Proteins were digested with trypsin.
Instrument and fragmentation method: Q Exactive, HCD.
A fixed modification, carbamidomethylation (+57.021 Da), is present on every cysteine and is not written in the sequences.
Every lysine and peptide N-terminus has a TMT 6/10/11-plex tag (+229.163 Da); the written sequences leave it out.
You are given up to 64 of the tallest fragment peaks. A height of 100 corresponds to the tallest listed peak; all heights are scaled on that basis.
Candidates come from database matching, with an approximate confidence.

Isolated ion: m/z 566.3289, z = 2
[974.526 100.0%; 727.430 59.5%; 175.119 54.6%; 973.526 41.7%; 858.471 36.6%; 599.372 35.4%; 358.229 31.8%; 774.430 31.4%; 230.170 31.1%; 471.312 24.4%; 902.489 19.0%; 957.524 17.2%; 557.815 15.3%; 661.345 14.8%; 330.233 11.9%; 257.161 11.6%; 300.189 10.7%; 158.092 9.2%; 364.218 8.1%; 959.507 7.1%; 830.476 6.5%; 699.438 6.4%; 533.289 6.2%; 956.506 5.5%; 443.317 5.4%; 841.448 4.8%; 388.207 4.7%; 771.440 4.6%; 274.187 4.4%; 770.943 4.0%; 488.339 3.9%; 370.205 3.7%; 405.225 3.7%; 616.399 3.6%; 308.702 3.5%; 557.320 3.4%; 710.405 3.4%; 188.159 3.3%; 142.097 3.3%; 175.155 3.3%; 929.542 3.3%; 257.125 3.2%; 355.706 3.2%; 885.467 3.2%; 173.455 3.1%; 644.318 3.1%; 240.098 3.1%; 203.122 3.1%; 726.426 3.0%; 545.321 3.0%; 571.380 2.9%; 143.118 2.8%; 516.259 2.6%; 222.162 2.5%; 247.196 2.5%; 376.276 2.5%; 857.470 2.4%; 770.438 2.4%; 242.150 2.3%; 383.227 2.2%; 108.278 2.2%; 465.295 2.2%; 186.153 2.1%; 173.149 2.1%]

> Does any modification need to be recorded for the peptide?
No, there is none to report.

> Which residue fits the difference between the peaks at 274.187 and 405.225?
Between the peaks lies a gap of 131.038, matching methionine (M), for which the residue mass is 131.040.

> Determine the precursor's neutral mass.
1130.643 Da. Working: subtract the proton mass 1.00728 from the m/z, then multiply by 2.

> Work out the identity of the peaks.
175.119 y1 +R; 274.187 y2 +V; 405.225 y3 +M; 533.289 y4 +Q; 661.345 y5 +Q; 774.430 y6 +I; 358.229 b1 +Q; 471.312 b2 +I; 599.372 b3 +Q; 727.430 b4 +Q; 858.471 b5 +M; 158.092 y1-17; 257.161 y2-17; 516.259 y4-17; 644.318 y5-17; 710.405 b4-17; 841.448 b5-17; 330.233 a1; 443.317 a2; 571.380 a3; 699.438 a4; 830.476 a5; 557.320 precursor-18(2+); 557.815 precursor-17(2+); 242.150 int IQ; 257.125 int QQ; 230.170 whole tag

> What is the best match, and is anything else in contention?
QIQQMVR (prob. 99%)

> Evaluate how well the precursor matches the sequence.
m/z (calc) = 566.3289; error = 0.0 ppm.

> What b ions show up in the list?
b1, b2, b3, b4 and b5.

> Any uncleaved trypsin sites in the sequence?
Zero.

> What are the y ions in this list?
y1, y2, y3, y4, y5 and y6.